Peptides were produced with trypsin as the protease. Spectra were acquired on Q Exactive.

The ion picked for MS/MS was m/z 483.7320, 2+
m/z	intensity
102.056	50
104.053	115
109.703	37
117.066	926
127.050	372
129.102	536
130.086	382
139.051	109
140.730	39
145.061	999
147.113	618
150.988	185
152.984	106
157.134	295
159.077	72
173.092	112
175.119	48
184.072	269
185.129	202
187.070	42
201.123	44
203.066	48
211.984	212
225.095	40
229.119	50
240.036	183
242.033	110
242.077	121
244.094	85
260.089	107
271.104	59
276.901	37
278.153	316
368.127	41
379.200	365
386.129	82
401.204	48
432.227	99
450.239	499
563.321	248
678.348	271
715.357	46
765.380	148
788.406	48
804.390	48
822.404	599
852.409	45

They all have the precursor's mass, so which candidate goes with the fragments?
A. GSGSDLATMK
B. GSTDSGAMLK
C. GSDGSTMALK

Best fit: A

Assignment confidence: very high
Fragment ions: 147.113 y(1), 278.153 y(2), 379.200 y(3), 450.239 y(4), 563.321 y(5), 678.348 y(6), 765.380 y(7), 822.404 y(8), 145.061 b(2), 129.102 y(1)-18, 130.086 y(1)-17, 432.227 y(4)-18, 804.390 y(8)-18, 127.050 b(2)-18, 184.072 b(3)-18, 271.104 b(4)-18, 386.129 b(5)-18, 117.066 a(2), 157.134 internal-LA-28, 173.092 internal-AT, 185.129 internal-LA, 201.123 internal-DL-28, 203.066 internal-SD, 229.119 internal-DL, 242.077 internal-GSD-18, 260.089 internal-GSD, 401.204 internal-DLAT, 104.053 Imm-M